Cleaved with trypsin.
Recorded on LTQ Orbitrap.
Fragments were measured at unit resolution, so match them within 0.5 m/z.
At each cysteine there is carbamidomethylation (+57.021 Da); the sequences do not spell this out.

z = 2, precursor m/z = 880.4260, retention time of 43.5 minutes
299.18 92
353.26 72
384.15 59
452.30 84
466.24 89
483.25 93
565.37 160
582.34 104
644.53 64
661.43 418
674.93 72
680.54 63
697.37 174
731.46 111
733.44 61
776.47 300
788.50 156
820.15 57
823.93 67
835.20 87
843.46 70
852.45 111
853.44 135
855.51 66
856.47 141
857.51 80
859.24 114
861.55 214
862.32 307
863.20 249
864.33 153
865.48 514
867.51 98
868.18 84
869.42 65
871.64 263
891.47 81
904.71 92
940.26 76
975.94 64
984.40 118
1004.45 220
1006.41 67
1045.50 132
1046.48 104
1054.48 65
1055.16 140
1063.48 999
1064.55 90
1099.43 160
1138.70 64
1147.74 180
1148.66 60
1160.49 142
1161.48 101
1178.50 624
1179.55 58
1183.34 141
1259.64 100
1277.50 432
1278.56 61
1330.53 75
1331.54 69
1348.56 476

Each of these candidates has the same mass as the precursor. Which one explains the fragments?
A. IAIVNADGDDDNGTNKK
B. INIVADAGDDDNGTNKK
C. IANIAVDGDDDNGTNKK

Answer: C
Matched b and y fragment ions: 14 for A, 10 for B and 19 for C.

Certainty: near certain, 99%
Peak annotations: 299.18 [b3], 384.15 [a4], 466.24 [b5-NH3], 483.25 [b5], 565.37 [b6-NH3], 582.34 [b6], 661.43 [y6], 674.93 [y13^2+], 697.37 [b7], 731.46 [y14^2+], 776.47 [y7], 788.50 [y15^2+], 823.93 [y16^2+], 852.45 [b9-NH3], 869.42 [b9], 871.64 [precursor-H2O^2+], 891.47 [y8], 984.40 [b10], 1006.41 [y9], 1045.50 [y10-H2O], 1046.48 [y10-H2O 13C], 1063.48 [y10], 1064.55 [y10 13C], 1099.43 [b11], 1160.49 [y11-H2O], 1178.50 [y11], 1179.55 [y11 13C], 1277.50 [y12], 1278.56 [y12 13C], 1330.53 [y13-H2O], 1348.56 [y13]